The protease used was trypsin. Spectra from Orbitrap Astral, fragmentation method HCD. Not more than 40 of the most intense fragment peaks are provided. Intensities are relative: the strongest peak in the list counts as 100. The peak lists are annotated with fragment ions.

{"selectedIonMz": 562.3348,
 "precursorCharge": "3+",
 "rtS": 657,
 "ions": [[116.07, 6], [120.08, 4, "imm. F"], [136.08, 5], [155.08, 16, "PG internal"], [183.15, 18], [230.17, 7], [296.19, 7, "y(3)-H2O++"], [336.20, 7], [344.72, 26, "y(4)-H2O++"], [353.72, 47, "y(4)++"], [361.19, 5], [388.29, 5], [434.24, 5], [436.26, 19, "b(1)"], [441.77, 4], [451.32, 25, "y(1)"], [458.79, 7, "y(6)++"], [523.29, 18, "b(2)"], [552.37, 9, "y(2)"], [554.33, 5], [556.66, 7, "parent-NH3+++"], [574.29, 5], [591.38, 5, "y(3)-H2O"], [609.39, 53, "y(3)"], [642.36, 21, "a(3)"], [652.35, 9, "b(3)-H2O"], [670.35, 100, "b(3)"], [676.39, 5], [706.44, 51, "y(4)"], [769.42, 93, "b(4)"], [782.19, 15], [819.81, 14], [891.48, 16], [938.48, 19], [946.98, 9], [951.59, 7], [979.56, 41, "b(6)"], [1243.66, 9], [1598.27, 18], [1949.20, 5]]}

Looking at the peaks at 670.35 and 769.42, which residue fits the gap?
It works out to 99.07, which fits valine (V) (residue mass 99.07).

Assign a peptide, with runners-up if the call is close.
[+304.2071]-MSFVPIPGTK[+304.2071] (99%)

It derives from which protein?
Protein-arginine deiminase type-2 (PADI2, Q9Y2J8), residues 476 to 485.